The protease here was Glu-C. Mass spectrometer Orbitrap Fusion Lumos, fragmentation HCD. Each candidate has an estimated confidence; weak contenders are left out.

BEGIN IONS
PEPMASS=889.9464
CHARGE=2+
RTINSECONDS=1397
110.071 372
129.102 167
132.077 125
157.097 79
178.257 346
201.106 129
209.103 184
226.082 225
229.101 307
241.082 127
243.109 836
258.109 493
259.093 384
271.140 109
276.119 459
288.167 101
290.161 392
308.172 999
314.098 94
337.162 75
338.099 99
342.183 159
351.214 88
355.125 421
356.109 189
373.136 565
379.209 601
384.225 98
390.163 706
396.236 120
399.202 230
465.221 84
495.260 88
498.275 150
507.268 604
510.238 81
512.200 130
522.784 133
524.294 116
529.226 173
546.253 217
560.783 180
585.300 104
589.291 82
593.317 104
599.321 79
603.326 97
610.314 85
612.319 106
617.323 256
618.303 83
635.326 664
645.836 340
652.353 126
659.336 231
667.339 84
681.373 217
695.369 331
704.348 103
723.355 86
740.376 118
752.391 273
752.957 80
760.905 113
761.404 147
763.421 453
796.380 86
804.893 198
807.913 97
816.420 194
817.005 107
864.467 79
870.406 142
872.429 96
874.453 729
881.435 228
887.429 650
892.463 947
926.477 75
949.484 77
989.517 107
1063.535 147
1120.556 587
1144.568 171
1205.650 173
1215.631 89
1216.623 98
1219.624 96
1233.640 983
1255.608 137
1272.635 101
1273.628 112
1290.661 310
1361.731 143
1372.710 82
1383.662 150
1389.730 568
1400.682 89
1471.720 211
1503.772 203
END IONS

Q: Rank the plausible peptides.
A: GIHAQQKEPMIGVNQE
Conf.: very high

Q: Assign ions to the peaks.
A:
m/z 308.172: b3
m/z 1233.640: b11
m/z 892.463: b8
m/z 243.109: NQ internal
m/z 874.453: b8-H2O
m/z 390.163: y3
m/z 635.326: b6
m/z 887.429: y8
m/z 507.268: b5
m/z 379.209: b4
m/z 1120.556: b10
m/z 1389.730: b13
m/z 373.136: y3-NH3
m/z 258.109: y2-H2O
m/z 276.119: y2
m/z 763.421: b7
m/z 290.161: b3-H2O
m/z 259.093: y2-NH3
m/z 110.071: H immonium
m/z 645.836: b12++
m/z 695.369: b13++
m/z 1290.661: b12
m/z 229.101: PM internal
m/z 752.391: b14++
m/z 617.323: b11++
m/z 659.336: y6
m/z 399.202: GVNQ internal
m/z 881.435: precursor-NH3++
m/z 546.253: y5
m/z 1471.720: y13
m/z 1503.772: b14
m/z 804.893: y14++
m/z 816.420: b15++
m/z 209.103: HA internal
m/z 560.783: b10++
m/z 1205.650: a11
m/z 529.226: y5-NH3
m/z 1144.568: y10
m/z 129.102: GV-CO internal
m/z 342.183: PMI internal
m/z 1383.662: y12-NH3
m/z 498.275: PMIGV internal
m/z 1361.731: a13
m/z 870.406: y8-NH3
m/z 1255.608: y11-NH3
m/z 201.106: PM-CO internal
m/z 1273.628: b12-NH3
m/z 271.140: GVN internal
m/z 989.517: b9
m/z 612.319: PMIGVN internal
m/z 1272.635: y11
m/z 384.225: IGVN internal
m/z 1216.623: b11-NH3
m/z 807.913: b15-NH3++
m/z 1400.682: y12
m/z 1215.631: b11-H2O
m/z 351.214: a4
m/z 495.260: b9++
m/z 796.380: y14-NH3++
m/z 465.221: HAQQ internal
m/z 618.303: b6-NH3
m/z 1372.710: b13-NH3
m/z 157.097: GV internal
m/z 864.467: a8
m/z 337.162: HAQ internal

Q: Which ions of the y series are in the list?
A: y2, y3, y5, y6, y8, y10, y11, y12, y13 and y14.

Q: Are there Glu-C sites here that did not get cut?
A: Missed cleavages: none.